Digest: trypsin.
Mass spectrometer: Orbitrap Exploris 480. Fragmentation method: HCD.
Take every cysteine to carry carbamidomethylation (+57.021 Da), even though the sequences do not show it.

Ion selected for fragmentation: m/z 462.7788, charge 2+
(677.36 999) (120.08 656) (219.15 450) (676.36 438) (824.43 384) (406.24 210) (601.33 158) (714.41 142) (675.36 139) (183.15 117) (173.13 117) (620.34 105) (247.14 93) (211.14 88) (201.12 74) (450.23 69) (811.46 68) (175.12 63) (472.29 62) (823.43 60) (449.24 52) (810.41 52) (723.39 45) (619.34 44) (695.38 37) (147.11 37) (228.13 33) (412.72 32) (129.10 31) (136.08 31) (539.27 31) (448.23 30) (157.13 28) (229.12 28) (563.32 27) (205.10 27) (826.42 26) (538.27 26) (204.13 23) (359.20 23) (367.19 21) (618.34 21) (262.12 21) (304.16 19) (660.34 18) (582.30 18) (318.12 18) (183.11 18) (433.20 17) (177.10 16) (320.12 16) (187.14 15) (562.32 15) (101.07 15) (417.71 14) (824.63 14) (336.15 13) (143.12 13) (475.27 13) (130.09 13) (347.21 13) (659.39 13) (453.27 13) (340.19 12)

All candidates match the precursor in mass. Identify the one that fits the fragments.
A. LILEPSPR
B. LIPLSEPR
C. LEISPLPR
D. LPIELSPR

Answer: D
Matching b and y ions: 4 for A, 4 for B, 3 for C and 9 for D.

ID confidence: almost certain, 99%
Explained peaks: 406.24 is y7 2+, 601.33 is y5, 714.41 is y6, 183.15 is a2, 211.14 is b2, 811.46 is y7, 175.12 is y1, 472.29 is y4, 228.13 is y4-NH3 2+, 359.20 is y3, 453.27 is b4
Likely also present: VFGGILCR [z=2] - 247.14 is b2, 304.16 is b3, 448.23 is y3, 618.34 is y5, 675.36 is y6